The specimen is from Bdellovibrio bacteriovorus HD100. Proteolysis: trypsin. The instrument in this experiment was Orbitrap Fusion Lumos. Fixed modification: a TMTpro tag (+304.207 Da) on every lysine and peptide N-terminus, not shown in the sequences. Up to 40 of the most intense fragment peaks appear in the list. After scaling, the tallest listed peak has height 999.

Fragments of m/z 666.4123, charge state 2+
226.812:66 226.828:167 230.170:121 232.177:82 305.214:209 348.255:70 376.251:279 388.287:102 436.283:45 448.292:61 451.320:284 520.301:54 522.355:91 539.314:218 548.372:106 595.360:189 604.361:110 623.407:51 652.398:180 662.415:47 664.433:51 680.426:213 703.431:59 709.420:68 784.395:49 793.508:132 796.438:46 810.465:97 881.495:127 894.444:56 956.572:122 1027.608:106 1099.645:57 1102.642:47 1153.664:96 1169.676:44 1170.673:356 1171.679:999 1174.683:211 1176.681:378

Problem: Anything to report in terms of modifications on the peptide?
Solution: No, none to report.

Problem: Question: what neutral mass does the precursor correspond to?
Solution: 1330.810 Da; that is (m/z − 1.00728) times 2.

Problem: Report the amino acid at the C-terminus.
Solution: Lysine, K.

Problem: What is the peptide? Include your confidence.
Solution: AYLGTAK - 99%

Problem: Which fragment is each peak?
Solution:
- 451.320: y1
- 522.355: y2
- 623.407: y3
- 680.426: y4
- 793.508: y5
- 956.572: y6
- 376.251: b1
- 539.314: b2
- 652.398: b3
- 709.420: b4
- 810.465: b5
- 662.415: y4-H2O
- 348.255: a1
- 305.214: cleaved tag

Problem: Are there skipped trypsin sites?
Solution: No site was missed.

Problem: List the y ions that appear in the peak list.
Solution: y1, y2, y3, y4, y5 and y6.